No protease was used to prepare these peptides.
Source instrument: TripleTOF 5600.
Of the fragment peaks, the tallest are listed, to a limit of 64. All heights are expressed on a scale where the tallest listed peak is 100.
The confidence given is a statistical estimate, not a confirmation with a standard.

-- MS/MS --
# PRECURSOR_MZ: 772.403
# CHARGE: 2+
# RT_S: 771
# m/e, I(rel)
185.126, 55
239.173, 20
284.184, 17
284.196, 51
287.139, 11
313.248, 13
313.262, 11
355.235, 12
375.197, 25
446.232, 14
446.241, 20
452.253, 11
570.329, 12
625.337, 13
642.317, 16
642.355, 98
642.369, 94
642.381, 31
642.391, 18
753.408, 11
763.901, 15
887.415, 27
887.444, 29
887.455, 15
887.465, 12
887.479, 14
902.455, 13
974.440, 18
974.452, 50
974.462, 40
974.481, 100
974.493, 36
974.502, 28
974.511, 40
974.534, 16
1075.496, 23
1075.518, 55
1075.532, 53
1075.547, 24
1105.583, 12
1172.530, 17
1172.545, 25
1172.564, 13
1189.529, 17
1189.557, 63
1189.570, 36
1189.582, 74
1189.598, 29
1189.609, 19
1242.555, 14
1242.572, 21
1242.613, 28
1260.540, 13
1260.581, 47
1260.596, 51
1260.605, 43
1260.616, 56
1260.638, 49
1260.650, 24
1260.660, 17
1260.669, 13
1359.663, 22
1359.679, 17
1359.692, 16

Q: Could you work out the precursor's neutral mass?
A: The calculation (m/z − 1.00728) × 2 returns 1542.791 Da.

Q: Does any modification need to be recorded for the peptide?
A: No, none.

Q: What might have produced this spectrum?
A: {"ALVANTSNMPVAARE": 0.99}

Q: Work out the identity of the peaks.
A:
375.197  y3 +ARE
446.232  y4 +A
642.355  y6 +PV
887.444  y8 +NM
974.481  y9 +S
1075.518  y10 +T
1189.557  y11 +N
1260.596  y12 +A
1359.663  y13 +V
185.126  b2 +AL
284.196  b3 +V
355.235  b4 +A
570.329  b6 +NT
902.455  b9 +SNM
287.139  y2-NH3
625.337  y6-NH3
1172.530  y11-NH3
1242.572  y12-H2O
452.253  b5-NH3
763.901  p-NH3^2

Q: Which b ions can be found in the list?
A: b2, b3, b4, b6 and b9.

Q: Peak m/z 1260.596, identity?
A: It is y12 at m/z 1260.596: the last 12 residues (ANTSNMPVAARE), charge 1+.

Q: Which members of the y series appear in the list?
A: y3, y4, y6, y8, y9, y10, y11, y12 and y13.